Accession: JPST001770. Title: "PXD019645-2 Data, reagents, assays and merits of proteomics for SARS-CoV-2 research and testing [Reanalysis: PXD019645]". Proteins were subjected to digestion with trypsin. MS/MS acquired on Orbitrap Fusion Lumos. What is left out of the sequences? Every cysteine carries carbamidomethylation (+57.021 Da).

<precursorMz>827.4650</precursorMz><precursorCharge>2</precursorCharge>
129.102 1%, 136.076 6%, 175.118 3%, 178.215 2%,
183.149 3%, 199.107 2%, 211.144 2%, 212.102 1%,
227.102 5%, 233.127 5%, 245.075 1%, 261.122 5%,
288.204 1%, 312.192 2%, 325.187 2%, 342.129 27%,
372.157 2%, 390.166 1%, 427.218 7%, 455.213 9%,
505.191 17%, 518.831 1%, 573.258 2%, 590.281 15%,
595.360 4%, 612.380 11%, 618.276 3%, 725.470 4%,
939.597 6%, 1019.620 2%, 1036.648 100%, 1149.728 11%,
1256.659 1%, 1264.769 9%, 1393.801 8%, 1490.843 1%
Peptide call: YPEDLPITLPNLLR (99%)
Formula: C77H124N18O22
Calculated mass: 1652.9138 Da
Mass error: +1.0 ppm
Share of listed intensity explained: 95%
Bonds covered: 10 of 13
Peaks accounted for: 1036.65 = y9, 342.13 = int PED, 505.19 = b4, 590.28 = a5, 612.38 = y5, 1149.73 = y10, 455.21 = int PEDL, 1264.77 = y11, 1393.80 = y12, 136.08 = immonium Y, 939.60 = y8, 233.13 = a2, 227.10 = int PE, 261.12 = b2, 725.47 = y6, 595.36 = y5-17, 618.28 = b5, 175.12 = y1, 183.15 = int LP-28, 312.19 = int PIT, 211.14 = int LP, 325.19 = int LPN, 199.11 = int PE-28, 372.16 = b3-18, 1019.62 = y9-17, 518.83 = y9^2, 390.17 = b3, 245.08 = int ED, 212.10 = int PN, 288.20 = y2, 1490.84 = y13